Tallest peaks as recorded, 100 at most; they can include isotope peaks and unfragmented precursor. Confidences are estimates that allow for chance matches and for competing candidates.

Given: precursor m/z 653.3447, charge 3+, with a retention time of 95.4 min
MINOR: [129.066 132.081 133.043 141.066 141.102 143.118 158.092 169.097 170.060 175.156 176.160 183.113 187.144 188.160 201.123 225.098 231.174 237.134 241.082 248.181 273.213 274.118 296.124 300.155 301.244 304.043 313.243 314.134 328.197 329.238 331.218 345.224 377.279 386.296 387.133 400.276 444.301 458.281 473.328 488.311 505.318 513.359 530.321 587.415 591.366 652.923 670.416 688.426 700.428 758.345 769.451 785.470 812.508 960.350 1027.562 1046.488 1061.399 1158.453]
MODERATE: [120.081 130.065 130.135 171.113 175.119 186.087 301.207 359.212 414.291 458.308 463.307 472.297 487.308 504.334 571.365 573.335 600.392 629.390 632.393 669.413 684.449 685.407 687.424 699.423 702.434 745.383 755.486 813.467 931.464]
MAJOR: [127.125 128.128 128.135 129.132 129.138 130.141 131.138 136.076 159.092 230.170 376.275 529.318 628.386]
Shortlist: {"(tmt)-ELGVGQVDWGDDLGLR": "confident"}
Mods: a TMT 6/10/11-plex tag on the N-terminus; Calculated monoisotopic mass: 1957.0108 Da; Matched intensity: 60%; Bonds covered: 13 of 15; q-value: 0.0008; Organism: Mus musculus; Order taken from the database: G10-D11, G14-L15
Fragment ions: 127.125 -> tag reporter | 128.128 -> tag reporter | 128.135 -> tag reporter | 129.132 -> tag reporter | 129.138 -> tag reporter | 130.135 -> tag reporter | 130.141 -> tag reporter | 131.138 -> tag reporter | 158.092 -> y1-NH3 | 159.092 -> imm W | 175.119 -> y1 | 230.170 -> whole tag | 231.174 -> whole tag+i | 328.197 -> y3-NH3 | 331.218 -> a1 | 345.224 -> y3 | 359.212 -> b1 | 444.301 -> a2 | 458.308 -> y4 | 472.297 -> b2 | 529.318 -> b3 | 530.321 -> b3+i | 573.335 -> y5 | 600.392 -> a4 | 628.386 -> b4 | 629.390 -> b4+i | 685.407 -> b5 | 745.383 -> y7 | 785.470 -> a6 | 813.467 -> b6 | 931.464 -> y8 | 1027.562 -> b8 | 1046.488 -> y9

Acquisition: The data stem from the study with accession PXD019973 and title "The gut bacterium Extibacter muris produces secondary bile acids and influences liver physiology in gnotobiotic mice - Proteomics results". The biological source of the sample is Mus musculus. Recorded for this sample: material: liver. The proteins had been digested by trypsin. The peptides were measured on Q Exactive HF.